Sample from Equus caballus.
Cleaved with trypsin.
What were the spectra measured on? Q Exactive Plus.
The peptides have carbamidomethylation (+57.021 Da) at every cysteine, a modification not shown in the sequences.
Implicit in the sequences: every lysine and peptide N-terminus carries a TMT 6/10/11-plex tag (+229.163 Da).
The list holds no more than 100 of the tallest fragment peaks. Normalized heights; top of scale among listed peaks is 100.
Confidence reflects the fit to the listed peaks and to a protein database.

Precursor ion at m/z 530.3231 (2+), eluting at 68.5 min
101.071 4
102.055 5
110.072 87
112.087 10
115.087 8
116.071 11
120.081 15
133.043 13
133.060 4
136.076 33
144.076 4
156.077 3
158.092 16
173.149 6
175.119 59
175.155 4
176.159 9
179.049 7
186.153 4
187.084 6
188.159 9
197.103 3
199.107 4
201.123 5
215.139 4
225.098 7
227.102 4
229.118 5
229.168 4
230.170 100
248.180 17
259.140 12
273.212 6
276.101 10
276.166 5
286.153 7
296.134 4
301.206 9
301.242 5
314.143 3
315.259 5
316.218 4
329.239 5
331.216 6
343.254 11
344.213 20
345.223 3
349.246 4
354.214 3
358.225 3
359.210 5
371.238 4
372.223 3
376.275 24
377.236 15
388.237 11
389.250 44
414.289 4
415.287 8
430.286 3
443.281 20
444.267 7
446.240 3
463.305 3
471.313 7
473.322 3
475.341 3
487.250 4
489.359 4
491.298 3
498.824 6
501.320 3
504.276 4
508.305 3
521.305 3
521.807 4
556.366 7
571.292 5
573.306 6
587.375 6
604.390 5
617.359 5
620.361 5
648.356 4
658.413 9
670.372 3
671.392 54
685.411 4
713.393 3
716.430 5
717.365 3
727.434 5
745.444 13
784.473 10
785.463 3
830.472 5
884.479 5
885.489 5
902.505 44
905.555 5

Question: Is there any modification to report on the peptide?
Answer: Negative.

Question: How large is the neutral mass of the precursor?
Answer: 1058.632 Da = 2 × (m/z − 1.00728).

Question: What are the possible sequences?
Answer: NVIVTER
Match confidence: 0.85
Also possible: NVIVETR 0.10

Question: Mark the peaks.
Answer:
102.06: imm E
112.09: imm R-17
158.09: y(1)-17
175.12: y(1)
230.17: tag ion
286.15: y(2)-18
316.22: a(1)
344.21: b(1)
415.29: a(2)
443.28: b(2)
487.25: y(4)-17
504.28: y(4)
521.81: precursor-17^2
556.37: b(3)
617.36: y(5)
716.43: y(6)

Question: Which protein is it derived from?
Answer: Desmoglein-1 (DSG1, Q02413, Homo sapiens), residues 891 to 897; number of other genes with the same peptide: 1.

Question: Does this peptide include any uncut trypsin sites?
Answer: Zero missed sites.

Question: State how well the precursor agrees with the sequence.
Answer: Calculated m/z: 530.3216; error: +2.8 ppm.

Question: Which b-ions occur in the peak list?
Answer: b1, b2 and b3.